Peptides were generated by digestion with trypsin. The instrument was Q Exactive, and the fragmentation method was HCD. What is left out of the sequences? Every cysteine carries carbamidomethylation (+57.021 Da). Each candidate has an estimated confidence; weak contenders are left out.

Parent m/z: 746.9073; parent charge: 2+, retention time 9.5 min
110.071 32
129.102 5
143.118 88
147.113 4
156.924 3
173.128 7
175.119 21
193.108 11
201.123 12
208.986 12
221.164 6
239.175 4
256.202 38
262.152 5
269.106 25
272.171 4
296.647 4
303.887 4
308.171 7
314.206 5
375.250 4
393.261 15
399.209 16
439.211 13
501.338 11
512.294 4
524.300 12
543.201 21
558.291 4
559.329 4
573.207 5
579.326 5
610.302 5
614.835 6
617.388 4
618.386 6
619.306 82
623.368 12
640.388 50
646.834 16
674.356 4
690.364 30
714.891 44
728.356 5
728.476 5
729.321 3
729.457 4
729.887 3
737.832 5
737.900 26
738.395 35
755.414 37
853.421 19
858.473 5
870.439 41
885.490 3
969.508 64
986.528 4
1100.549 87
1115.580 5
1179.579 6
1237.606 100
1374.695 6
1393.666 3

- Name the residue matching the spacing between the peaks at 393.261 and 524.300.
  A difference of 131.039 is observed; it matches methionine (M), residue mass 131.040.

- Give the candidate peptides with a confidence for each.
  LK[Methyl]HMVDDKIHSR
ID confidence: probable
Alternatives: none found

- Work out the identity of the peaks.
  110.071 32 imm(H)
129.102 5 ?
143.118 88 ?
147.113 4 ?
156.924 3 ?
173.128 7 ?
175.119 21 y1
193.108 11 ?
201.123 12 ?
208.986 12 ?
221.164 6 ?
239.175 4 b2-NH3
256.202 38 b2
262.152 5 y2
269.106 25 internal-HM
272.171 4 ?
296.647 4 ?
303.887 4 ?
308.171 7 ?
314.206 5 ?
375.250 4 b3-H2O
393.261 15 b3
399.209 16 y3
439.211 13 ?
501.338 11 ?
512.294 4 y4
524.300 12 b4
543.201 21 ?
558.291 4 ?
559.329 4 ?
573.207 5 ?
579.326 5 ?
610.302 5 y10-H2O 2+
614.835 6 ?
617.388 4 ?
618.386 6 ?
619.306 82 y10 2+
623.368 12 b5
640.388 50 y5
646.834 16 ?
674.356 4 ?
690.364 30 y11 2+
714.891 44 ?
728.356 5 ?
728.476 5 ?
729.321 3 ?
729.457 4 ?
729.887 3 ?
737.832 5 ?
737.900 26 precursor-H2O 2+
738.395 35 b6
755.414 37 y6
853.421 19 b7
858.473 5 ?
870.439 41 y7
885.490 3 ?
969.508 64 y8
986.528 4 ?
1100.549 87 y9
1115.580 5 ?
1179.579 6 ?
1237.606 100 y10
1374.695 6 ?
1393.666 3 ?

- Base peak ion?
  The peak at m/z 1237.606 comes from y10, that is, the last 10 residues (HMVDDKIHSR), charge 1+.

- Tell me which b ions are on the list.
  b2, b3, b4, b5, b6 and b7.

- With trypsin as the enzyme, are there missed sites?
  1, after K8.